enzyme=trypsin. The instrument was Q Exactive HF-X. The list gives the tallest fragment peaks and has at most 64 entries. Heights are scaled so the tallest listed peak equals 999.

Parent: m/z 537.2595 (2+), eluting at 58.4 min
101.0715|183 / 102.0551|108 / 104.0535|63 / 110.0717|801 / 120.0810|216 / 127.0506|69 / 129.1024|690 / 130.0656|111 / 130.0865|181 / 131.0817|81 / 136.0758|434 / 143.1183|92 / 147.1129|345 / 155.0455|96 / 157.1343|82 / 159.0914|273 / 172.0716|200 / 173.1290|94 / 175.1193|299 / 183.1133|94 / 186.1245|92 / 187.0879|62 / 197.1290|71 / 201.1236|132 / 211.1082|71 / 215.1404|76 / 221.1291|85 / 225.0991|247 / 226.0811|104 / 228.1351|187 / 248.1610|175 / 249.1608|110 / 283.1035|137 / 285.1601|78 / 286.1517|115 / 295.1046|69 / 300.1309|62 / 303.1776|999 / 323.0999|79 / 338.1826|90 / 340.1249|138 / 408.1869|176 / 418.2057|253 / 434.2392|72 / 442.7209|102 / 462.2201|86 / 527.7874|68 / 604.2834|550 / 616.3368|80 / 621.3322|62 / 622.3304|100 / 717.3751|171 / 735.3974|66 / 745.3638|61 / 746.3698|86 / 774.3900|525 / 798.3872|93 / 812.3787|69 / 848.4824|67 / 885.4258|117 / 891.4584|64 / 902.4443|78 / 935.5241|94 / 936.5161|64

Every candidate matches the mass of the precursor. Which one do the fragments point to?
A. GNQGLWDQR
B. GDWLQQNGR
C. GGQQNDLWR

Answer: A

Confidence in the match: near certain
Interpreted peaks: 175.1193 [y1 +R], 303.1776 [y2 +Q], 418.2057 [y3 +D], 604.2834 [y4 +W], 717.3751 [y5 +L], 774.3900 [y6 +G], 902.4443 [y7 +Q], 172.0716 [b2 +GN], 300.1309 [b3 +Q], 286.1517 [y2-NH3], 885.4258 [y7-NH3], 442.7209 [y7-H2O++], 155.0455 [b2-NH3], 283.1035 [b3-NH3], 340.1249 [b4-NH3], 101.0715 [imm Q], 159.0914 [imm W]